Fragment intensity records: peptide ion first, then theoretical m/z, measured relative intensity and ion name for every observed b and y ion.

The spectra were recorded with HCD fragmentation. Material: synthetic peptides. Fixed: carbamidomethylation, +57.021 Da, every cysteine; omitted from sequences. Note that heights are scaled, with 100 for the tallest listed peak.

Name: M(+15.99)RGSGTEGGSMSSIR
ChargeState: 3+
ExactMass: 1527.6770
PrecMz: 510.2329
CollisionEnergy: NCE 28
productMz: [175.119, 297.157, 303.637, 368.158, 375.235, 396.669, 425.180, 462.267, 468.696, 505.219, 593.308, 606.266, 680.340, 691.328, 735.309, 737.361, 792.331, 794.383, 849.352, 923.425, 936.384]
h: [12, 8, 8, 8, 19, 4, 4, 100, 12, 19, 46, 38, 27, 4, 31, 31, 8, 62, 12, 8, 12]
annotation: ["y1", "y5²⁺", "b6²⁺", "b7²⁺", "y3", "b8²⁺", "b9²⁺", "y4", "b10²⁺", "b5", "y5", "b6", "y6", "y14²⁺", "b7", "y7", "b8", "y8", "b9", "y9", "b10"]

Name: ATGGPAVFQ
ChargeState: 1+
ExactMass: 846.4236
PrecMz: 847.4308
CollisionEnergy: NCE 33
productMz: [147.076, 173.092, 287.135, 294.145, 384.188, 455.225, 554.293, 561.303, 701.362]
h: [31, 16, 23, 66, 60, 100, 70, 44, 14]
annotation: ["y1", "b2", "b4", "y2", "b5", "b6", "b7", "y5", "b8"]

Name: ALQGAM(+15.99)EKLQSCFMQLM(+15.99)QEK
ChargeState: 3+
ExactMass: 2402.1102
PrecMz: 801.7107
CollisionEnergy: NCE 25
productMz: [147.113, 185.128, 276.155, 313.187, 370.208, 404.214, 441.246, 462.220, 479.755, 535.754, 543.784, 551.249, 587.300, 588.281, 615.769, 659.285, 664.333, 667.316, 792.392, 843.904, 845.419, 870.399, 923.432, 926.941, 958.503, 981.943, 1017.462, 1045.973, 1070.501, 1086.561, 1110.002, 1230.532, 1317.564]
h: [21, 45, 9, 50, 9, 17, 9, 7, 5, 5, 10, 21, 5, 5, 5, 9, 31, 16, 38, 5, 10, 5, 38, 5, 9, 22, 31, 100, 31, 10, 22, 10, 14]
annotation: ["y1", "b2", "y2", "b3", "b4", "y3", "b5", "y7²⁺", "b9²⁺", "y8²⁺", "b10²⁺", "y4", "b11²⁺", "b6", "y9²⁺", "y10²⁺", "y5", "b12²⁺", "y6", "y13²⁺", "b8", "b15²⁺", "y7", "b16²⁺", "b9", "y15²⁺", "y16²⁺", "y17²⁺", "y8", "b10", "y18²⁺", "y9", "y10"]

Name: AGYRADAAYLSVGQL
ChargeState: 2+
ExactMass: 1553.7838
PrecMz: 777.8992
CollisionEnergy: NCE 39
productMz: [129.066, 132.102, 260.160, 292.129, 317.182, 353.169, 388.688, 416.250, 448.230, 470.220, 519.267, 570.278, 634.294, 705.331, 776.369, 939.432, 1052.516, 1139.548, 1238.616, 1295.638]
h: [13, 11, 9, 3, 9, 2, 4, 2, 14, 3, 4, 3, 63, 28, 100, 93, 19, 29, 4, 6]
annotation: ["b2", "y1", "y2", "b3", "y3", "b7²⁺", "b8²⁺", "y4", "b4", "b9²⁺", "b5", "b11²⁺", "b6", "b7", "b8", "b9", "b10", "b11", "b12", "b13"]

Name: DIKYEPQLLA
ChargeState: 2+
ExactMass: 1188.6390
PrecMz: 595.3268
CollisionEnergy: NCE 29
productMz: [203.139, 229.118, 316.223, 357.213, 373.690, 437.719, 494.261, 520.277, 541.334, 550.803, 649.319, 746.372, 874.430, 961.535, 987.515]
h: [41, 19, 3, 2, 2, 44, 22, 5, 15, 3, 33, 6, 100, 7, 72]
annotation: ["y2", "b2", "y3", "b3", "b6²⁺", "b7²⁺", "b8²⁺", "b4", "y5", "b9²⁺", "b5", "b6", "b7", "y8", "b8"]

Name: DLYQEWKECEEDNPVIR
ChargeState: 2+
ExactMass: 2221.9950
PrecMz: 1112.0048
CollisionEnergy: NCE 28
productMz: [175.119, 229.118, 288.203, 392.182, 484.324, 520.240, 598.367, 649.283, 713.394, 787.867, 835.362, 842.437, 852.388, 916.418, 963.457, 971.479, 997.949, 1054.491, 1092.500, 1131.510, 1252.530, 1260.552, 1388.647, 1574.727, 1625.642, 1703.769]
h: [28, 8, 5, 15, 47, 9, 100, 46, 15, 32, 22, 14, 28, 36, 5, 21, 47, 37, 25, 40, 7, 82, 53, 25, 22, 8]
annotation: ["y1", "b2", "y2", "b3", "y4", "b4", "y5", "b5", "y6", "y12²⁺", "b6", "y7", "y13²⁺", "y14²⁺", "b7", "y8", "y15²⁺", "y16²⁺", "b8", "y9", "b9", "y10", "y11", "y12", "b12", "y13"]

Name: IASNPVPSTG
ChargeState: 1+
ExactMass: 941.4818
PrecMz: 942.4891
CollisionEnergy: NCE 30
productMz: [185.128, 361.172, 386.203, 483.256, 557.293, 582.325]
h: [11, 100, 35, 41, 26, 31]
annotation: ["b2", "y4", "b4", "b5", "y6", "b6"]

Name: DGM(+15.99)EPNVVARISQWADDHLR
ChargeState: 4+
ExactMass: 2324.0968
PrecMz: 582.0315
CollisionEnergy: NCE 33
productMz: [173.056, 175.119, 213.135, 219.110, 270.648, 288.203, 320.091, 328.162, 363.680, 425.262, 449.134, 456.720, 489.920, 522.943, 540.289, 564.265, 626.331, 655.316, 669.345, 698.858, 726.353, 734.376, 783.910, 833.445, 890.466, 912.432, 938.992, 1127.523, 1240.607]
h: [8, 16, 11, 3, 12, 11, 40, 9, 9, 45, 7, 9, 3, 6, 30, 3, 57, 62, 3, 7, 63, 66, 100, 57, 67, 25, 19, 6, 3]
annotation: ["b2", "y1", "y3²⁺", "y5³⁺", "y4²⁺", "y2", "b3", "y5²⁺", "y6²⁺", "y3", "b4", "y7²⁺", "y12³⁺", "y13³⁺", "y4", "y9²⁺", "y16³⁺", "y5", "y17³⁺", "y11²⁺", "y6", "y12²⁺", "y13²⁺", "y14²⁺", "y15²⁺", "y7", "y16²⁺", "y9", "y10"]

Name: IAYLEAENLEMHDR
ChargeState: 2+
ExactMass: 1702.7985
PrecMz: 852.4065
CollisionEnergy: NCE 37
productMz: [175.119, 185.128, 290.146, 348.192, 427.205, 461.276, 557.751, 558.245, 590.318, 622.272, 678.814, 687.288, 800.372, 914.415, 1043.458, 1114.495, 1243.537, 1356.621, 1519.685, 1590.722]
h: [55, 68, 16, 62, 21, 4, 3, 48, 2, 3, 3, 32, 24, 47, 50, 100, 92, 47, 17, 5]
annotation: ["y1", "b2", "y2", "b3", "y3", "b4", "y9²⁺", "y4", "b5", "y10²⁺", "y11²⁺", "y5", "y6", "y7", "y8", "y9", "y10", "y11", "y12", "y13"]

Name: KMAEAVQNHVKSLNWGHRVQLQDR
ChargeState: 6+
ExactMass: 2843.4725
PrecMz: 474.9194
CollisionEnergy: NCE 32
productMz: [175.119, 230.615, 260.143, 290.146, 305.510, 331.180, 370.204, 418.204, 432.230, 457.762, 460.222, 470.245, 507.939, 526.291, 531.260, 536.950, 554.802, 579.648, 612.671, 630.328, 644.328, 647.842, 658.357, 659.347, 662.346, 696.372, 704.863, 739.058, 758.416, 761.405, 804.921, 868.969, 918.503]
h: [47, 1, 4, 4, 2, 16, 5, 6, 6, 6, 22, 9, 3, 28, 50, 4, 100, 9, 5, 5, 3, 58, 12, 7, 3, 14, 38, 5, 4, 6, 22, 14, 6]
annotation: ["y1", "b4²⁺", "b2", "y2", "y7³⁺", "b3", "y9³⁺", "y3", "y10³⁺", "y7²⁺", "b4", "y11³⁺", "y12³⁺", "y8²⁺", "b5", "y13³⁺", "y9²⁺", "y14³⁺", "y15³⁺", "b6", "b17³⁺", "y10²⁺", "y16³⁺", "y5", "b12²⁺", "y17³⁺", "y11²⁺", "y18³⁺", "y6", "y12²⁺", "y13²⁺", "y14²⁺", "y15²⁺"]

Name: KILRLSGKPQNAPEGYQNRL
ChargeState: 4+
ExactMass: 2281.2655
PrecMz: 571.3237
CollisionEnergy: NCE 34
productMz: [132.102, 288.203, 347.188, 384.758, 402.246, 436.270, 448.806, 468.621, 488.746, 497.332, 511.371, 511.635, 530.305, 530.642, 561.361, 618.383, 653.901, 681.036, 693.368, 711.488, 718.731, 750.389, 766.949, 768.509, 795.460, 879.432, 896.604, 976.485, 1047.522, 1161.565]
h: [7, 7, 7, 7, 49, 12, 2, 8, 52, 5, 4, 4, 100, 3, 11, 8, 34, 15, 26, 4, 24, 85, 9, 15, 32, 38, 12, 88, 6, 5]
annotation: ["y1", "y2", "y5²⁺", "b7²⁺", "y3", "b12³⁺", "b8²⁺", "b13³⁺", "y8²⁺", "b9²⁺", "b4", "b14³⁺", "y4", "b15³⁺", "b10²⁺", "b11²⁺", "b12²⁺", "y18³⁺", "y5", "b6", "y19³⁺", "y6", "b14²⁺", "b7", "b15²⁺", "y7", "b8", "y8", "y9", "y10"]

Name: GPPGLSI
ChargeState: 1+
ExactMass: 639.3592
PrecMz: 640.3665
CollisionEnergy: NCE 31
productMz: [155.081, 219.134, 252.134, 309.156, 332.218, 422.240, 486.292, 509.272, 583.345]
h: [62, 4, 16, 45, 2, 100, 37, 25, 28]
annotation: ["b2", "y2", "b3", "b4", "y3", "b5", "y5", "b6", "y6"]